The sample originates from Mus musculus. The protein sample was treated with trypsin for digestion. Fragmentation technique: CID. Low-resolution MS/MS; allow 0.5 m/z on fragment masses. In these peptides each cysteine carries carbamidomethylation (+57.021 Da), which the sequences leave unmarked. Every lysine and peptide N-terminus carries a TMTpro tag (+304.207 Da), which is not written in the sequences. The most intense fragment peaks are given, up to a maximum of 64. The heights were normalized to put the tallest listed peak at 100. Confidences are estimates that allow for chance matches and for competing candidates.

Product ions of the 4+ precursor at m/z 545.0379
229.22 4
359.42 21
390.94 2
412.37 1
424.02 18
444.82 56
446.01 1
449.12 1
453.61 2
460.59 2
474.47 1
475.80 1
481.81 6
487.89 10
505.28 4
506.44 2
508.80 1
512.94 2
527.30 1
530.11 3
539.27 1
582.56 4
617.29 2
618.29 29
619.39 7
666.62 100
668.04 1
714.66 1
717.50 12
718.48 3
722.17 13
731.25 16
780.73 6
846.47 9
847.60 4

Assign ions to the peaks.
390.94 y7^2, 582.56 y10^2, 666.62 y12^2, 444.82 y12^3, 487.89 y13^3, 505.28 b2, 717.50 b4, 846.47 b5, 424.02 b5^2, 229.22 y2-NH3, 617.29 y12-H3PO4^2, 359.42 y3 or b4^2, 618.29 b3 or y11^2, 722.17 y13-H2O^2 or y13-NH3^2, 731.25 y13^2 or y14-H3PO4^2, 506.44 b2+i, 718.48 b4+i, 847.60 b5+i

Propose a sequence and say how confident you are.
EALVEPASES[Phospho]PRPALAR - strong; else EALVEPAS[Phospho]ESPRPALAR - very weak
Too few site-determining ions to place the modification firmly.